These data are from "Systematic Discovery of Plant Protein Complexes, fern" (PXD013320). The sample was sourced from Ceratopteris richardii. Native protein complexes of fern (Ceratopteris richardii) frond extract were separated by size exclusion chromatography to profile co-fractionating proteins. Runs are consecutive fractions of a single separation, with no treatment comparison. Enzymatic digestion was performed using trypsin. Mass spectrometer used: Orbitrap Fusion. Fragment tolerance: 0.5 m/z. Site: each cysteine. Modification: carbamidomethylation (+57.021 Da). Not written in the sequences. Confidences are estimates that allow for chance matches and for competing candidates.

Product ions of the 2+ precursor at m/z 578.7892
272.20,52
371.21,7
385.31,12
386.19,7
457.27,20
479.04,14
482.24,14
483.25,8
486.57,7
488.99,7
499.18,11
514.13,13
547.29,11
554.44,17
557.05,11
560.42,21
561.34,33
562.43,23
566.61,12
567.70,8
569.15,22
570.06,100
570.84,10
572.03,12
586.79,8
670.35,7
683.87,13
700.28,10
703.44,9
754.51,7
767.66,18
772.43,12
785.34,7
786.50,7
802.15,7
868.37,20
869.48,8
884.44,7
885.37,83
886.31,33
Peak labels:
  272.20 y2 or b3
  385.31 y3
  457.27 b5
  479.04 y9^2+
  482.24 y4-NH3
  499.18 y4
  570.06 prec-H2O^2+
  700.28 y6
  772.43 b8
  868.37 b9-NH3 or y8-NH3
  885.37 y8 or b9
Likeliest peptide: [Acetyl]-SAANANSNLPR
Probability correct: 0.99
Modified residues: acetylation on the N-terminus | Calculated mass: 1155.5632 Da | Matched intensity: 49% | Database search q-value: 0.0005 | Order taken from the database: S1-A2, A3-A5, N6-S7, L9-R11